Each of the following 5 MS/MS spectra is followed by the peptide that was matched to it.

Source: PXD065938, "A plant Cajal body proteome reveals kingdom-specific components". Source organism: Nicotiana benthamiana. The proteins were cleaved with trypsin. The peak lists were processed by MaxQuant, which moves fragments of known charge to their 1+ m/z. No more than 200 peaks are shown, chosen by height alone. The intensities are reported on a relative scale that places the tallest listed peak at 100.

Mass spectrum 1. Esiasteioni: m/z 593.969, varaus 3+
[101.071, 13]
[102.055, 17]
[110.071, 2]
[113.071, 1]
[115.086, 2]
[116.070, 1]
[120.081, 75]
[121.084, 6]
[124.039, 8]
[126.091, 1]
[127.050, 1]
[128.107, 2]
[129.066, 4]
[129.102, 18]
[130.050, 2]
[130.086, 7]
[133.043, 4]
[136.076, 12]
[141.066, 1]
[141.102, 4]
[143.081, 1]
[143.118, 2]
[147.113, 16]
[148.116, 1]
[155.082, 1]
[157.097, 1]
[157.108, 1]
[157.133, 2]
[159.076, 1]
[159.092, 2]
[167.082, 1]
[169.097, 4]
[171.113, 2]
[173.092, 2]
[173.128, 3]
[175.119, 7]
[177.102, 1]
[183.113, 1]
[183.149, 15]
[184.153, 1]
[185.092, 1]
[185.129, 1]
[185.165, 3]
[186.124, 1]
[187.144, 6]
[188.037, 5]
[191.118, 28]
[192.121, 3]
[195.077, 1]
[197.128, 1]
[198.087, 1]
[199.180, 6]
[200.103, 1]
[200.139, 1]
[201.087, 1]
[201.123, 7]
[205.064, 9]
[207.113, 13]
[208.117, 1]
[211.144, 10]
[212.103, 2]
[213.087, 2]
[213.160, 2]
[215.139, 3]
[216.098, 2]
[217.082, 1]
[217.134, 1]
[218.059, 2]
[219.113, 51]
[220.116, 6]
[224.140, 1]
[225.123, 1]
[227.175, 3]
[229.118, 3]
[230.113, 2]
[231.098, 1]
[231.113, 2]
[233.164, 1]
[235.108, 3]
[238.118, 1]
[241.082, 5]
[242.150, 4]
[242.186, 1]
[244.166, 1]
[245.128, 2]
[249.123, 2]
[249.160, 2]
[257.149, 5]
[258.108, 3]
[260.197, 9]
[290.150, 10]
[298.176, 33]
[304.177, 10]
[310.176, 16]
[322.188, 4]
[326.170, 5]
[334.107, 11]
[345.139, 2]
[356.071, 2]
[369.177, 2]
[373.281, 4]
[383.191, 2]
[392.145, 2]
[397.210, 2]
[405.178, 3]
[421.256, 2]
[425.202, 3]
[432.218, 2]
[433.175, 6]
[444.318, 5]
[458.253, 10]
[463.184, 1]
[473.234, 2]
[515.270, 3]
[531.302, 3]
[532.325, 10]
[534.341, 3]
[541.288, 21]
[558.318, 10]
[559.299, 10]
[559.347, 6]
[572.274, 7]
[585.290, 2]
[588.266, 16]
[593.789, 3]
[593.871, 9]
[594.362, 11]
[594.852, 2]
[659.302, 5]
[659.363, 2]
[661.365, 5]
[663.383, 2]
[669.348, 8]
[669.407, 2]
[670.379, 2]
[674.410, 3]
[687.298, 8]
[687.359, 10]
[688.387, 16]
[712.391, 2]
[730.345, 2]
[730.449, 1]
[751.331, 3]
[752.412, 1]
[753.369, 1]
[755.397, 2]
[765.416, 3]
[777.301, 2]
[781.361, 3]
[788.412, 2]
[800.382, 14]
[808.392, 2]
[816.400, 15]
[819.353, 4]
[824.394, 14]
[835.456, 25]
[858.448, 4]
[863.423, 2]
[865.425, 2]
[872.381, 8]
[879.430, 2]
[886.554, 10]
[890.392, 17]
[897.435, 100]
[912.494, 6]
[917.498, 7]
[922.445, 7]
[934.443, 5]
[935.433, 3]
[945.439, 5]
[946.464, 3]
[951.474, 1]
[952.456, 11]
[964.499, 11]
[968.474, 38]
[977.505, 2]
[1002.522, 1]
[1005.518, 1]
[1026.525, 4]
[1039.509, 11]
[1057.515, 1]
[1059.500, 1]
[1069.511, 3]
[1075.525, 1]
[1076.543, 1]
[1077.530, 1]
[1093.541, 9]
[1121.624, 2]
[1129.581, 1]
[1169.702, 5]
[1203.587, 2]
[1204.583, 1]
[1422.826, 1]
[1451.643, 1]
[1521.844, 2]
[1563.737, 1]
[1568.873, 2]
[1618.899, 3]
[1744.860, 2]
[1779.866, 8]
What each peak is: 147.113: y1 | 260.197: y2 | 373.281: y3 | 187.144: y3²⁺ | 444.318: y4 | 559.347: y5 | 688.387: y6 | 835.456: y7 | 964.499: y8 | 1093.541: y9 | 304.177: b2 | 458.253: b4 | 559.299: b5 | 687.359: b6 | 816.400: b7 | 945.439: b8 | 129.102: y1-H2O | 130.086: y1-NH3 | 242.186: y2-H2O | 670.379: y6-H2O | 1075.525: y9-H2O | 1203.587: y10-H2O | 730.345: y13-NH3²⁺ | 541.288: b5-H2O | 669.348: b6-H2O | 808.392: b14-H2O²⁺ | 531.302: a5 | 659.363: a6 | 392.145: internal FED | 463.184: internal FEDA | 101.071: Imm-Q | 102.055: Imm-E | 120.081: Imm-F | 121.084: Imm-F+i | 148.116: y1+i | 1204.583: y10-H2O+i
Ranked matches: {"RFPGTQEEFEDALLK": "high, 99%"}
Order not shown by the fragments: R1-F2, P3-G4

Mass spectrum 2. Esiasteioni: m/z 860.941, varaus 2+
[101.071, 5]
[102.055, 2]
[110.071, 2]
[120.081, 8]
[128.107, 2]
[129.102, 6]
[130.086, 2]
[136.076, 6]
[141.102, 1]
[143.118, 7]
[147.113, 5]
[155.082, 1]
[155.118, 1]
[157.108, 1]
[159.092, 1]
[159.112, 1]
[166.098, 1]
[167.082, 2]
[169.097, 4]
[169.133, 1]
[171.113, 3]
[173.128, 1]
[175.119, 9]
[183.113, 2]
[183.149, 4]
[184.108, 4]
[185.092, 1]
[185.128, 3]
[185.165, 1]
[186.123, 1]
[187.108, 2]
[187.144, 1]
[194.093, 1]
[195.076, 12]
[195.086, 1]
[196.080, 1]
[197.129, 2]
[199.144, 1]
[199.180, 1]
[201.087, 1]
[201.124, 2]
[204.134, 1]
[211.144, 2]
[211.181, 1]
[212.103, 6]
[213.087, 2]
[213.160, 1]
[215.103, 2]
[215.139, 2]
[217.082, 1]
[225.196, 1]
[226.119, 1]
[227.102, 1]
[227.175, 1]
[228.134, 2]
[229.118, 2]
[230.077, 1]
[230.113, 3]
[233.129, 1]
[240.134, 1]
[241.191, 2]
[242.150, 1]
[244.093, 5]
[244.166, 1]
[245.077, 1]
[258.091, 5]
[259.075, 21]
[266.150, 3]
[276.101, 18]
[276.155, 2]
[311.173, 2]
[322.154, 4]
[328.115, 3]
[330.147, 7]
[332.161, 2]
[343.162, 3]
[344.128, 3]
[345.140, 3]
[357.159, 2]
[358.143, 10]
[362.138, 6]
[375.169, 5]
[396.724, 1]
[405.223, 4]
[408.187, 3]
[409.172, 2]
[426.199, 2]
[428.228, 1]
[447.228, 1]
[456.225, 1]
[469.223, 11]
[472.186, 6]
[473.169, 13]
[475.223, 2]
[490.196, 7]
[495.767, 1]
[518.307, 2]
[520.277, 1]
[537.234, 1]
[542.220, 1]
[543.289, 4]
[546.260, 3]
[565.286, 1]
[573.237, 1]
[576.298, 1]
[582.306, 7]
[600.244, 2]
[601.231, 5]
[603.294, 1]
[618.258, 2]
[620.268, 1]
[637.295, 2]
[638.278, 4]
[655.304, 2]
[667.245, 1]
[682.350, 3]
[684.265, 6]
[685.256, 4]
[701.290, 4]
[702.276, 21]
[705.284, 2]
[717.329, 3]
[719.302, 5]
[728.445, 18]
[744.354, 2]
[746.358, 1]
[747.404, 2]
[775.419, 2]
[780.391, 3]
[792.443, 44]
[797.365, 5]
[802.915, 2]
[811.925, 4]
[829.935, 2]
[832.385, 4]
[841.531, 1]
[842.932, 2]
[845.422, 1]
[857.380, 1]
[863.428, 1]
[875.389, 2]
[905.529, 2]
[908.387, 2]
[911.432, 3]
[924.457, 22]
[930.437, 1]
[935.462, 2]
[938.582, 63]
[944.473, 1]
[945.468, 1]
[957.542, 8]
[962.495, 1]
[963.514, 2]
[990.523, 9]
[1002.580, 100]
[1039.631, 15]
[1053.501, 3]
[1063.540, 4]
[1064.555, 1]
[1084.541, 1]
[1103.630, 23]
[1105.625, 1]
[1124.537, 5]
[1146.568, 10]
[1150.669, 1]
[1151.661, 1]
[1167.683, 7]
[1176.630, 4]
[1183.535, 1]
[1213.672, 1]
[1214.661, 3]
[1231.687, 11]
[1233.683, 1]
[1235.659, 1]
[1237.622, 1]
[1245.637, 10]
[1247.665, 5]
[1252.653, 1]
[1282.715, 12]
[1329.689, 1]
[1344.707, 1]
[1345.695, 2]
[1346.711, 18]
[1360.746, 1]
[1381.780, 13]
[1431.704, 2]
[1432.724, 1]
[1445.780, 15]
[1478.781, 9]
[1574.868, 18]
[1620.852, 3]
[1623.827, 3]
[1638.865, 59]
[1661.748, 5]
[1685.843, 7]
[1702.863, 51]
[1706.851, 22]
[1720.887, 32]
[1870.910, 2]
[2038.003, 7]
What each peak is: 175.119: y1 | 322.154: y2 | 469.223: y3 | 582.306: y4 | 792.443: y6 | 905.529: y7 | 1002.580: y8 | 1103.630: y9 | 1231.687: y10 | 1346.711: y11 | 1445.780: y12 | 276.101: b2 | 375.169: b3 | 490.196: b4 | 618.258: b5 | 719.302: b6 | 1252.653: b11 | 157.108: y1-H2O | 405.223: y3-CH4SO | 518.307: y4-CH4SO | 728.445: y6-CH4SO | 775.419: y6-NH3 | 841.531: y7-CH4SO | 938.582: y8-CH4SO | 1039.631: y9-CH4SO | 1167.683: y10-CH4SO | 1213.672: y10-H2O | 1214.661: y10-NH3 | 1282.715: y11-CH4SO | 1329.689: y11-NH3 | 1381.780: y12-CH4SO | 212.103: b2-CH4SO | 258.091: b2-H2O | 259.075: b2-NH3 | 311.173: b3-CH4SO | 357.159: b3-H2O | 358.143: b3-NH3 | 426.199: b4-CH4SO | 472.186: b4-H2O | 473.169: b4-NH3 | 600.244: b5-H2O | 601.231: b5-NH3 | 655.304: b6-CH4SO | 701.290: b6-H2O | 702.276: b6-NH3 | 911.432: b8-H2O | 962.495: b9-CH4SO | 101.071: a1 | 343.162: internal VDQ | 345.140: internal DQT | 362.138: internal M(ox)VD | 120.081: Imm-F
Ranked matches: {"QM(ox)VDQTPLPLLFM(ox)R": "high, 99%"}
Order not shown by the fragments: Q1-M2, P9-L10

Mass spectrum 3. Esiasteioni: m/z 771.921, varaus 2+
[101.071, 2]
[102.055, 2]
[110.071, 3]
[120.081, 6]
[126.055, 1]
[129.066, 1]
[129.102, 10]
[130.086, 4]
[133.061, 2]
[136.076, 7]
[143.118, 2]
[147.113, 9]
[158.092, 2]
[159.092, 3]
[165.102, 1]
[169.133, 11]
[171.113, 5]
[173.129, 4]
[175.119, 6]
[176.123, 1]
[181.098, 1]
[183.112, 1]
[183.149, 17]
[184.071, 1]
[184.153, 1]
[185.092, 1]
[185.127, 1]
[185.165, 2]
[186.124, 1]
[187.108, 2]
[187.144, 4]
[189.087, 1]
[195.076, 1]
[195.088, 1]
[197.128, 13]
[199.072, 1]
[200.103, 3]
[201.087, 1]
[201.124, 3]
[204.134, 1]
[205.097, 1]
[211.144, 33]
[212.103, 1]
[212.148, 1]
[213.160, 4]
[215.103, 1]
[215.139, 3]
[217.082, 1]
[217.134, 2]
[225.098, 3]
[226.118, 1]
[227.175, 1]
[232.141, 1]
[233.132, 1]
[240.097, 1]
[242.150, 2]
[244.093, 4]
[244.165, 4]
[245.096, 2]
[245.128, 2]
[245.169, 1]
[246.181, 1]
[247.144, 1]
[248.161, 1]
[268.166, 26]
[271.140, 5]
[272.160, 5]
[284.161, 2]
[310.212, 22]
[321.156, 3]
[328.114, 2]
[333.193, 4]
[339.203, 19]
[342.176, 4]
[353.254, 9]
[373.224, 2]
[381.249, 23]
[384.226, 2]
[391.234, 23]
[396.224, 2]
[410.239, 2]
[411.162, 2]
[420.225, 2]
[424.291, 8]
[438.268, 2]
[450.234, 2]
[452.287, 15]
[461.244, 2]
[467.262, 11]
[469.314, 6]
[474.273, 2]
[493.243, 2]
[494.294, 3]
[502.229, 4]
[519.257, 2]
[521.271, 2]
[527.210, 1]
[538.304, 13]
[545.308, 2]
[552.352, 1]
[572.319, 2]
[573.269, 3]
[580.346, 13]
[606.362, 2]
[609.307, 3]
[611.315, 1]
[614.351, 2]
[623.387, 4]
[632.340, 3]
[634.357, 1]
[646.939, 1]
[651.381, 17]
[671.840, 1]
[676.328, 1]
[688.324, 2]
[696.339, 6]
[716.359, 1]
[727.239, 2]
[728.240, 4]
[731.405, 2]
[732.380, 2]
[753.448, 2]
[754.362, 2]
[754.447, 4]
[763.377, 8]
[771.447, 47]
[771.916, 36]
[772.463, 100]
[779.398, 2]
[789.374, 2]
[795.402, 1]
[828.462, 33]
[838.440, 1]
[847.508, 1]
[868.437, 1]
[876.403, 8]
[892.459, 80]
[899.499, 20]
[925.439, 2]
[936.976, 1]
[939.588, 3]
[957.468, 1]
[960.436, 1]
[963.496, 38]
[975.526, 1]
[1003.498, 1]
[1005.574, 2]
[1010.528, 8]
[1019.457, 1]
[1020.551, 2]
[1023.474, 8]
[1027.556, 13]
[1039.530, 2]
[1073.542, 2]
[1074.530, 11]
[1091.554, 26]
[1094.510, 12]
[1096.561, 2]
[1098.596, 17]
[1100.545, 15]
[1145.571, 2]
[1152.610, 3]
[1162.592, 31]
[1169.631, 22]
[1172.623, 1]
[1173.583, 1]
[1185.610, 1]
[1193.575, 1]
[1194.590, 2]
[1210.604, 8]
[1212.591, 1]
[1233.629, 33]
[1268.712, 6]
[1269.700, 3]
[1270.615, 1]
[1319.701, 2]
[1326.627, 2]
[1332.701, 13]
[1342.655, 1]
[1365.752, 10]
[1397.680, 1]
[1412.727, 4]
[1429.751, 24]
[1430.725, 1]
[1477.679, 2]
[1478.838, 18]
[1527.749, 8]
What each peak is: 147.113: y1 | 391.234: y3 | 609.307: y5 | 696.339: y6 | 795.402: y7 | 892.459: y8 | 963.496: y9 | 1091.554: y10 | 1162.592: y11 | 1233.629: y12 | 1332.701: y13 | 1429.751: y14 | 211.144: b2 | 310.212: b3 | 381.249: b4 | 452.287: b5 | 580.346: b6 | 651.381: b7 | 847.508: b9 | 1005.574: b11 | 1152.610: b12 | 129.102: y1-H2O | 130.086: y1-NH3 | 373.224: y3-H2O | 474.273: y4-CH4SO | 545.308: y5-CH4SO | 632.340: y6-CH4SO | 828.462: y8-CH4SO | 899.499: y9-CH4SO | 1027.556: y10-CH4SO | 1073.542: y10-H2O | 1074.530: y10-NH3 | 1098.596: y11-CH4SO | 1145.571: y11-NH3 | 1169.631: y12-CH4SO | 1365.752: y14-CH4SO | 1412.727: y14-NH3 | 634.357: b7-NH3 | 731.405: b8-NH3 | 183.149: a2 | 353.254: a4 | 424.291: a5 | 552.352: a6 | 623.387: a7 | 771.916: parent²⁺ | 143.118: internal VA-CO | 169.133: internal PV-CO | 171.113: internal VA | 187.108: internal VS | 197.128: internal PV | 200.103: internal AQ | 217.134: internal PF-CO | 242.150: internal VAA | 245.096: internal M(ox)P | 245.128: internal PF | 268.166: internal PVA | 271.140: internal AAQ | 284.161: internal PVS | 339.203: internal PVAA | 342.176: internal AAQA | 396.224: internal QAPV | 467.262: internal PVAAQ | 101.071: Imm-Q | 120.081: Imm-F | 184.153: a2+i | 212.148: b2+i
Ranked matches: {"LPVAAQAPVSAM(ox)PFK": "high, 99%"}
Order not shown by the fragments: P13-F14

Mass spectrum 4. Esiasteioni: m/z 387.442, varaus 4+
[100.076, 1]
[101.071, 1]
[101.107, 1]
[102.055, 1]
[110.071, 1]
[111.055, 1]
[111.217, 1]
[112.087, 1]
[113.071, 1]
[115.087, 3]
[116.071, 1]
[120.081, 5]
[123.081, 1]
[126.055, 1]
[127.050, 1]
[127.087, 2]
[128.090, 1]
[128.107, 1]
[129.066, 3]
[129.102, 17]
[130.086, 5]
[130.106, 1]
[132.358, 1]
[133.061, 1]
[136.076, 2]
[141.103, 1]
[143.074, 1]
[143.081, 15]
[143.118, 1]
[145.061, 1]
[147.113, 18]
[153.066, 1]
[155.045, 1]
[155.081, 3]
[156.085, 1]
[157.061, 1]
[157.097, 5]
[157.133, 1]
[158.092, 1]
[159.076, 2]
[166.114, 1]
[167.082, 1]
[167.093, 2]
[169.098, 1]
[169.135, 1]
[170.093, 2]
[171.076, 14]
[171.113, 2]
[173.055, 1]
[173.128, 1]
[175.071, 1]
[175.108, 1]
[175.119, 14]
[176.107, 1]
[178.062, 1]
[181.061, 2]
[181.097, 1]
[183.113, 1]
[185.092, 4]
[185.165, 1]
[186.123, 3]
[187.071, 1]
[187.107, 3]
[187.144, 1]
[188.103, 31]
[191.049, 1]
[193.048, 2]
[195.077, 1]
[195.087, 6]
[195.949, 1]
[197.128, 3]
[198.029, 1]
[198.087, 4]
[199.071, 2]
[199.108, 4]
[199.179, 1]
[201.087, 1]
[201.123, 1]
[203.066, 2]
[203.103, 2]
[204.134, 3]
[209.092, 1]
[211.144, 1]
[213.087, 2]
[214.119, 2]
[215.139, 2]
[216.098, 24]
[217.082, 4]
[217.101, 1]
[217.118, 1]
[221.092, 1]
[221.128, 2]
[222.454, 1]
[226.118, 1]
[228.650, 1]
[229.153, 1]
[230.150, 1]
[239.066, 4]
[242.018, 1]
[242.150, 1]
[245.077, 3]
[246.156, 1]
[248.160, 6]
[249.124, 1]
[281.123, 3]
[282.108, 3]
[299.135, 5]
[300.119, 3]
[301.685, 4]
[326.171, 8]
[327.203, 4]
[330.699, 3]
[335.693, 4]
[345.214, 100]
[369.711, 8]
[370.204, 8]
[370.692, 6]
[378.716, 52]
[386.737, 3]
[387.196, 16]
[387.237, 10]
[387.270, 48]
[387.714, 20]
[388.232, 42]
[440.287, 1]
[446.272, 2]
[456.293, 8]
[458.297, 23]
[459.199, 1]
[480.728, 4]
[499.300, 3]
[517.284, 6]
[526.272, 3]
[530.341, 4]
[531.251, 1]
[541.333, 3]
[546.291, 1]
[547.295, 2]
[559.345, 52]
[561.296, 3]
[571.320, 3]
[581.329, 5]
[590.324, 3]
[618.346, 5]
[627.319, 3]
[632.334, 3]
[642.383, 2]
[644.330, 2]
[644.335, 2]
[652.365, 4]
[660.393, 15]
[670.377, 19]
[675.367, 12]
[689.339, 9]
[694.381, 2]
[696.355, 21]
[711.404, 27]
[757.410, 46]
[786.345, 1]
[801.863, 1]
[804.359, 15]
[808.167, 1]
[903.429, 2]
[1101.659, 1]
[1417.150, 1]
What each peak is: 175.119: y1 | 166.114: y2²⁺ | 517.284: y4 | 689.339: y6 | 804.359: y7 | 903.429: y8 | 480.728: y9²⁺ | 531.251: y10²⁺ | 644.330: b6 | 158.092: y1-NH3 | 786.345: y7-H2O | 101.107: Imm-K | 102.055: Imm-E | 112.087: Imm-R-NH3
Ranked matches: {"LKDETGVDGDGERR": "fairly high, 90%"}
Protein: RNA helicase (LOC107814777, A0A1S4C3M1) | Protein positions: 409-422 | Order not shown by the fragments: L1-E4, G9-D10, G11-E12

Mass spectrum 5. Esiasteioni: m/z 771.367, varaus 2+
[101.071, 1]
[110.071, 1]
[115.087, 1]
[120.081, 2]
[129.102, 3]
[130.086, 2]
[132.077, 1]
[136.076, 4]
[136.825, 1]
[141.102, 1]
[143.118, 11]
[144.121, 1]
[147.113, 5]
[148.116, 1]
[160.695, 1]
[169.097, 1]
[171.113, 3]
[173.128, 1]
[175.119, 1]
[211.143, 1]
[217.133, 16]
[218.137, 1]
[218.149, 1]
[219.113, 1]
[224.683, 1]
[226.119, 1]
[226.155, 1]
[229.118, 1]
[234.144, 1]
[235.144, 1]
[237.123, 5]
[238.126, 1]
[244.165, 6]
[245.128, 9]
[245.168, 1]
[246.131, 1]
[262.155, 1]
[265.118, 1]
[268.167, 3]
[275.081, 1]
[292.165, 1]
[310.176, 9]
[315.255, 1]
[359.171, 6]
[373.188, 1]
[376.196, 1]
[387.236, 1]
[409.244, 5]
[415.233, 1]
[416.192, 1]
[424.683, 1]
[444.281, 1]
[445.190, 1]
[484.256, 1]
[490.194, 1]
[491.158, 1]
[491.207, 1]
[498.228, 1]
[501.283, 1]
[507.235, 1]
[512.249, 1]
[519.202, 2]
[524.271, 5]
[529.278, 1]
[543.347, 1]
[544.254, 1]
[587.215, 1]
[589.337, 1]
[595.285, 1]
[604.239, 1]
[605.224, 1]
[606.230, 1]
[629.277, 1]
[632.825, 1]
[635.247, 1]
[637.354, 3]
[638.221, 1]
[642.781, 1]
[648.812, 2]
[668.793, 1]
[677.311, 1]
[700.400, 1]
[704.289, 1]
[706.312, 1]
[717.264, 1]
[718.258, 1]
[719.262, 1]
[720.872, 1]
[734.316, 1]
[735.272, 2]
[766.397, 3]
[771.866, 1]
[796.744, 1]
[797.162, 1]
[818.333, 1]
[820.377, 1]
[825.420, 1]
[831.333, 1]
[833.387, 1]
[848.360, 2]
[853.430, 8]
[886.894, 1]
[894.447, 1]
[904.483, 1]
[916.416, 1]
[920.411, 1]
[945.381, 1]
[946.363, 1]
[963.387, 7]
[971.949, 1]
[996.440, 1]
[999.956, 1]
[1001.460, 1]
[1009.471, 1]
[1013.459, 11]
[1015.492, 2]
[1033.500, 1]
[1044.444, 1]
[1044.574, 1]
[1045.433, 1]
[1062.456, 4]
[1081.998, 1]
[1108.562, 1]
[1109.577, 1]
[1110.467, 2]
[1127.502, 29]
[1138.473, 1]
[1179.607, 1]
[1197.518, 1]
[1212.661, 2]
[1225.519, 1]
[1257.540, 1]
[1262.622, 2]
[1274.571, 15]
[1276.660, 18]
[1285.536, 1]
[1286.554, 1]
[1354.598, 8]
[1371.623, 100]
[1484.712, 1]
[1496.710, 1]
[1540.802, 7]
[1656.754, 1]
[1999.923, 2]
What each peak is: 147.113: y1 | 310.176: y2 | 409.244: y3 | 524.271: y4 | 637.354: y5 | 766.397: y6 | 853.430: y7 | 1013.459: y8 | 507.235: y8²⁺ | 1127.502: y9 | 1274.571: y10 | 1371.623: y11 | 1484.712: y12 | 171.113: b2 | 268.167: b3 | 415.233: b4 | 529.278: b5 | 129.102: y1-H2O | 130.086: y1-NH3 | 292.165: y2-H2O | 996.440: y8-NH3 | 498.228: y8-H2O²⁺ | 1110.467: y9-NH3 | 1257.540: y10-NH3 | 629.277: y10-NH3²⁺ | 1354.598: y11-NH3 | 677.311: y11-H2O²⁺ | 512.249: b5-NH3 | 143.118: a2 | 387.236: a4 | 501.283: a5 | 211.143: internal LP | 217.133: internal PF-CO | 229.118: internal ID | 245.128: internal PF | 275.081: internal NC(cam) | 359.171: internal PFN | 445.190: internal SEID | 490.194: internal C(cam)SEI | 491.158: internal NC(cam)SE | 519.202: internal PFNC(cam) | 606.230: internal PFNC(cam)S | 735.272: internal PFNC(cam)SE | 120.081: Imm-F | 136.076: Imm-Y | 144.121: a2+i | 148.116: y1+i | 218.137: internal PF-CO+i | 246.131: internal PF+i
Ranked matches: {"GLPFNC(cam)SEIDVYK": "high, 99%"}
Order not shown by the fragments: none